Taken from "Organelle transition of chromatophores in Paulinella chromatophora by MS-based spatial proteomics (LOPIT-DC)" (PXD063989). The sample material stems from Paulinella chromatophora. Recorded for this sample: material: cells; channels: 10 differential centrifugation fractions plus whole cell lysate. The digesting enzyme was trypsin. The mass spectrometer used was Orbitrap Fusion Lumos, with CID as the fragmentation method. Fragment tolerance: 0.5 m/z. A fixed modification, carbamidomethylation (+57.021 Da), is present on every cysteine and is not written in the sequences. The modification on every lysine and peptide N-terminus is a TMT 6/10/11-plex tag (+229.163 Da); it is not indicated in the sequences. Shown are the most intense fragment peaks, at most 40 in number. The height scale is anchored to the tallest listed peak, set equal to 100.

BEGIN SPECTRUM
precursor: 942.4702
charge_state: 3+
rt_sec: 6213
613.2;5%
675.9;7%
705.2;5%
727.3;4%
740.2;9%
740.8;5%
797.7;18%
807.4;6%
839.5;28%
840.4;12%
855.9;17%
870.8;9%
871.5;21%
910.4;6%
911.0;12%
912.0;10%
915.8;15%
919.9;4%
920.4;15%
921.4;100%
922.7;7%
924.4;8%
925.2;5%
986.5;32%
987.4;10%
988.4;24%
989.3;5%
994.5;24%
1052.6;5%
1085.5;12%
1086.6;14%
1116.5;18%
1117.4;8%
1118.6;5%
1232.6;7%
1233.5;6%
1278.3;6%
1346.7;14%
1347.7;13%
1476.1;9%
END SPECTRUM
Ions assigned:
839.5 y7
986.5 y8
1085.5 y9
1232.6 y10
1346.7 y11
855.9 y14++
988.4 b7
1116.5 b8
675.9 b10++
740.2 b11++
797.7 b12++
870.8 b13++
920.4 b14++
994.5 b15++
910.4 y15-H2O++
840.4 y7 isotope
987.4 y8 isotope
989.3 b7 isotope
1117.4 b8 isotope
1233.5 y10 isotope
1347.7 y11 isotope
Proposed peptide: AWM(+15.99)APADQPHENFVFPEEVLPR
Assignment confidence: strong, 85%
Modified residues: oxidation on M3 | Monoisotopic mass: 2824.3846 Da | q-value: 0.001 | Neutral mass: 2824.389 Da | Order not shown by the fragments: A1-D7, P9-H10, P16-R22